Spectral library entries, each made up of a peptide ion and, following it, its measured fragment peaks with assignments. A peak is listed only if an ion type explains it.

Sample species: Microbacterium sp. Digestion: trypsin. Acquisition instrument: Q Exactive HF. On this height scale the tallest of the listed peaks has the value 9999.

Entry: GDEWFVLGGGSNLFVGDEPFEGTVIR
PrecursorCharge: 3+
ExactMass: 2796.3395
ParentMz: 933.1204
|m/z|int|label|
|:-:|:-:|:-:|
|217.134|1391|int(PF-CO)|
|245.128|582|int(PF)|
|272.126|405|int(VGD)|
|288.202|575|y2|
|302.100|1363|b3|
|316.131|482|int(EW)|
|419.190|495|int(FVGD)|
|433.222|456|int(WFV)|
|460.183|464|a4|
|488.178|654|b4|
|545.341|2859|y5|
|607.249|421|a5|
|635.246|619|b5|
|674.390|1352|y6|
|734.313|585|b6|
|821.446|1162|y7|
|847.397|608|b7|
|918.508|9560|y8|
|1047.538|2773|y9|
|1162.556|1521|y10|
|1201.580|664|y11-H2O|
|1219.597|9999|y11|
|1318.657|4060|y12|
|1332.606|487|b13|
|1465.731|1499|y13|
Confidence: 99%

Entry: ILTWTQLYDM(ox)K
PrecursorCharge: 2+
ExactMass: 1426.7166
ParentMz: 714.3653
|m/z|int|label|
|:-:|:-:|:-:|
|101.071|479|immonium Q|
|129.102|2776|y1-H2O|
|136.076|1394|immonium Y|
|147.112|677|y1|
|159.092|3112|immonium W|
|199.180|9999|a2|
|215.139|886|int(LT)|
|227.175|6640|b2|
|230.114|584|int(TQ)|
|230.150|607|y2-CH4SO|
|260.139|2802|int(TW-CO)|
|288.134|2337|int(TW)|
|294.148|3757|y2|
|328.223|1736|b3|
|409.174|1703|y3|
|508.238|581|y4-CH4SO|
|572.239|2697|y4|
|621.323|627|y5-CH4SO|
|685.321|1737|y5|
|813.375|747|y6|
|850.424|2773|y7-CH4SO|
|914.427|2754|y7|
|1036.512|1726|y8-CH4SO|
|1137.551|2846|y9-CH4SO|
|1201.549|1876|y9|
Confidence: 99%

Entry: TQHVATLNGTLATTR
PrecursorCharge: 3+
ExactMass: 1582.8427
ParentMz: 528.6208
|m/z|int|label|
|:-:|:-:|:-:|
|110.071|2236|immonium H|
|157.133|416|int(LA-CO)|
|158.092|351|y1-NH3|
|171.113|278|int(VA)|
|175.119|2198|y1|
|185.128|305|int(LA)|
|187.144|2086|int(TL-CO)|
|209.140|1094|int(HV-CO)|
|215.139|825|int(TL)|
|228.134|359|int(LN)|
|230.114|895|b2|
|237.134|1420|int(HV)|
|259.140|744|y2-NH3|
|276.167|904|y2|
|367.172|2378|b3|
|377.213|4096|y3|
|430.240|377|y4-H2O|
|448.251|9999|y4|
|466.241|1733|b4|
|537.278|1085|b5|
|543.324|340|y5-H2O|
|561.335|5532|y5|
|620.314|2082|b6-H2O|
|638.323|1963|b6|
|662.385|1496|y6|
|701.393|812|y7-H2O|
|719.404|2147|y7|
|733.399|859|b7-H2O|
|751.407|855|b7|
|815.438|1176|y8-H2O|
|833.440|1561|y8|
|922.468|308|b9|
|1005.507|409|b10-H2O|
|1100.608|298|y11-H2O|
Confidence: 99%

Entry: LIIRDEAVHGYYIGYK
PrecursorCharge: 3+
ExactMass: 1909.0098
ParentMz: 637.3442
|m/z|int|label|
|:-:|:-:|:-:|
|136.076|9999|immonium Y|
|147.113|6410|y1|
|195.089|1482|int(HG)|
|199.181|2707|a2|
|227.176|813|b2|
|310.177|2119|y2|
|358.150|342|int(HGY)|
|367.198|3413|y3|
|384.156|1000|int(GYY)|
|480.281|1191|y4|
|496.363|271|b4|
|500.749|619|y8++|
|521.212|622|int(HGYY)|
|552.812|828|b10++|
|611.388|1067|b5|
|643.345|876|y5|
|712.435|272|a6|
|740.432|2368|b6|
|783.474|360|a7|
|806.411|784|y6|
|811.469|5034|b7|
|863.429|5209|y7|
|882.542|4819|a8|
|910.536|8310|b8|
|1000.490|1626|y8|
|1047.604|318|b9|
Confidence: 99%